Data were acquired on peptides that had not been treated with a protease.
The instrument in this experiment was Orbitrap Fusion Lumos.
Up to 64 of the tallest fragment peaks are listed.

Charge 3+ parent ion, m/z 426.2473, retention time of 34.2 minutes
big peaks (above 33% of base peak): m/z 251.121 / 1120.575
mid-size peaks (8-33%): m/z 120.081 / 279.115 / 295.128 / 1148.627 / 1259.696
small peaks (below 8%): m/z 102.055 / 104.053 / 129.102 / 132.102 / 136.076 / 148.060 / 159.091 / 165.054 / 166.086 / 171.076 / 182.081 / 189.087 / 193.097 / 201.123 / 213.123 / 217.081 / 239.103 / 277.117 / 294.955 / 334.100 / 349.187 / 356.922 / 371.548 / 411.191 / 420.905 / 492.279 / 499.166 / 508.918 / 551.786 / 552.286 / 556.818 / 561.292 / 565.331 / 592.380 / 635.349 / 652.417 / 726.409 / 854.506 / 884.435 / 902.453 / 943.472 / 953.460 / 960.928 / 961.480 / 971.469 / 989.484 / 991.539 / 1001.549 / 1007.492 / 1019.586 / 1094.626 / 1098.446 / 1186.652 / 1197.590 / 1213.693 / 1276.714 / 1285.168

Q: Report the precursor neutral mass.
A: Multiplying (m/z − 1.00728) by 3 gives a neutral mass of 1275.720 Da.

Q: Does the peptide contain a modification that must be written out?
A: The answer is no.

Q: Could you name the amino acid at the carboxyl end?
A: F = phenylalanine.

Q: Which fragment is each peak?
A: 166.086: y1 +F, 295.128: y2 +E, 1019.586: y8, 1148.627: y9 +E, 854.506: b7, 277.117: y2-H2O, 1094.626: b9-NH3, 1276.714: precursor, 102.055: E immonium, 120.081: F immonium

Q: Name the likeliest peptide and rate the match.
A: KEVERVLKEF
ID confidence: firm

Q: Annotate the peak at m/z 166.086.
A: The peak at m/z 166.086 is the ion y1, which here means the last residue (F), charge 1+.

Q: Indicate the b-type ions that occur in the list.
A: b7.